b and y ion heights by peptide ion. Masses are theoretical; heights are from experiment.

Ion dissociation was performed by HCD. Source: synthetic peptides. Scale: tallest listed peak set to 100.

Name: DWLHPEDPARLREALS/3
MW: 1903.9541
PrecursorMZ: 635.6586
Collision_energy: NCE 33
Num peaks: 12
110.071 20 Imm-H
302.114 20 b2
415.198 2 b3
506.799 100 y9^2
552.257 10 b4
564.312 4 y10^2
628.833 3 y11^2
677.360 83 y12^2
745.889 29 y13^2
802.431 12 y14^2
893.379 8 b7
1012.590 2 y9

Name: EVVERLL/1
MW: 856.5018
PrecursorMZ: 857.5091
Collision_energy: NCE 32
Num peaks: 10
229.118 67 b2
245.186 8 y2
328.187 27 b3
401.287 66 y3
457.229 12 b4
530.330 8 y4
613.330 100 b5
629.398 6 y5
726.414 32 b6
728.466 42 y6

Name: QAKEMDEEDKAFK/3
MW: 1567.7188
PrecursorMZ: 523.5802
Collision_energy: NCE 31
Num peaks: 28
147.113 75 y1
183.113 5 y3^2
200.103 15 b2
247.160 16 y4^2
294.181 36 y2
304.674 26 y5^2
328.198 12 b3
365.218 44 y3
369.195 17 y6^2
433.716 39 y7^2
457.241 56 b4
491.230 15 y8^2
493.313 27 y4
556.750 39 y9^2
588.281 39 b5
608.340 65 y5
621.271 28 y10^2
638.280 32 b11^2
703.308 100 b6
711.814 77 b12^2
737.383 69 y6
832.351 25 b7
866.425 37 y7
961.393 12 b8
981.452 47 y8
1076.420 22 b9
1112.493 21 y9
1241.535 11 y10

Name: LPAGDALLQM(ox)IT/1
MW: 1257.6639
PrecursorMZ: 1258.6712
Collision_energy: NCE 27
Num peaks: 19
211.144 2 b2
233.150 2 y2
282.181 1 b3
339.203 1 b4
380.185 7 y3
454.230 8 b5
508.244 16 y4
525.267 47 b6
621.328 10 y5
638.351 100 b7
734.412 7 y6
751.435 66 b8
805.449 5 y7
879.493 62 b9
977.497 4 y9
1026.529 63 b10
1048.534 4 y10
1139.613 66 b11
1145.587 13 y11

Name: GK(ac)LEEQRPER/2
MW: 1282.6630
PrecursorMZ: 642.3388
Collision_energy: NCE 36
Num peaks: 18
175.119 56 y1
228.134 100 b2
341.218 23 b3
343.191 44 y5^2
401.214 50 y3
407.712 23 y6^2
470.261 7 b4
472.233 5 y7^2
528.775 13 y8^2
557.315 2 y4
599.304 2 b5
613.828 6 y9^2
685.374 8 y5
814.417 4 y6
883.463 30 b7
980.516 1 b8
1056.543 6 y8
1109.559 20 b9

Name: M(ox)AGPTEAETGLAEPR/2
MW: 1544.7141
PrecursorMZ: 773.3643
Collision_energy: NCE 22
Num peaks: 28
175.119 1 y1
219.080 65 b2
272.172 78 y2
276.101 23 b3
401.214 37 y3
472.251 31 y4
474.202 11 b5
585.336 9 y5
603.244 25 b6
635.817 44 y12^2
642.357 30 y6
664.328 100 y13^2
674.281 15 b7
699.847 7 y14^2
743.405 40 y7
803.324 15 b8
872.447 38 y8
904.372 9 b9
943.484 62 y9
961.393 3 b10
1072.527 26 y10
1074.477 12 b11
1145.514 15 b12
1173.575 8 y11
1270.627 55 y12
1274.557 29 b13
1327.649 34 y13
1398.686 5 y14

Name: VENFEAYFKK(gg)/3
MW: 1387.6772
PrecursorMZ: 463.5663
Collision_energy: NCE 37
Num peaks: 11
229.118 74 b2
261.156 69 y1
343.161 42 b3
389.251 100 y2
490.230 10 b4
536.319 75 y3
619.272 4 b5
699.382 33 y4
770.420 41 y5
899.462 16 y6
1046.531 11 y7

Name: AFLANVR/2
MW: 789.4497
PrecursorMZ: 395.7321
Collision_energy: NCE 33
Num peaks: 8
175.119 35 y1
219.113 20 b2
274.187 4 y2
332.197 2 b3
388.230 13 y3
459.267 68 y4
572.352 100 y5
719.420 8 y6

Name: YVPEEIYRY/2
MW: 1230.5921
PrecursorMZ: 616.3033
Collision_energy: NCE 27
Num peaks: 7
263.139 7 b2
485.237 100 y7^2
501.246 3 y3
614.330 4 y4
743.372 12 y5
872.415 8 y6
969.468 36 y7